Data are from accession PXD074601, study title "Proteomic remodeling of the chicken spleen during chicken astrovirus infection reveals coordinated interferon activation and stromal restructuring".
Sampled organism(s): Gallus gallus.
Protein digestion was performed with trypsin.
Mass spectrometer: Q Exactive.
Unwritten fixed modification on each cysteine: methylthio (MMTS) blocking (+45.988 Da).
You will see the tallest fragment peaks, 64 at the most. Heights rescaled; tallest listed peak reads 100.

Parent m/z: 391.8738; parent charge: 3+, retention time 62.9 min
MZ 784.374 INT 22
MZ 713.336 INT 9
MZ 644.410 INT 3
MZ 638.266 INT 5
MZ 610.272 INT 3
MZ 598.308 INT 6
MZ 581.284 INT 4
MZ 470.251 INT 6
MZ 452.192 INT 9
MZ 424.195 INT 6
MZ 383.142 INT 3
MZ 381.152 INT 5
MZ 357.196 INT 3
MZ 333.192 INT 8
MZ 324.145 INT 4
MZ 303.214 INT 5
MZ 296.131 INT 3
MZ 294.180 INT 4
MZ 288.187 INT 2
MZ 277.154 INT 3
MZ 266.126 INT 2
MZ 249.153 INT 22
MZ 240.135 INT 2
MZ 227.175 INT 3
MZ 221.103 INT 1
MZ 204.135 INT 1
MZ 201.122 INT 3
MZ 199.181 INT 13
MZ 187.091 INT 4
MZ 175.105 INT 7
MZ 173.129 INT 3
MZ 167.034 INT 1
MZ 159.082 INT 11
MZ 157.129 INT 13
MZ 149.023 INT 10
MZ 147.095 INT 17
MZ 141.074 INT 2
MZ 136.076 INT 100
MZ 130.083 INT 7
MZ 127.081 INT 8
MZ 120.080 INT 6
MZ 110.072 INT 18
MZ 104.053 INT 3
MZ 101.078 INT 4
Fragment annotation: 333.192 (y2); 470.251 (y3); 598.308 (y4); 713.336 (y5); 784.374 (y6); 277.154 (b2); 581.284 (y4-NH3); 199.181 (int LI-CO); 227.175 (int LI); 266.126 (int QH); 324.145 (int HW); 381.152 (int DQH); 452.192 (int ADQH); 110.072 (imm(H)); 136.076 (imm(Y))
Rank 1: YLIADQHWK 0.99
Calculated mass: 1172.5978 Da
Precursor error: +1.5 ppm
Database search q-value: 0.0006
From protein: Lysosomal Pro-X carboxypeptidase (PRCP, A0A1D5PVG8)
Protein's organism: Gallus gallus
Order taken from the database: Y1-L2, W8-K9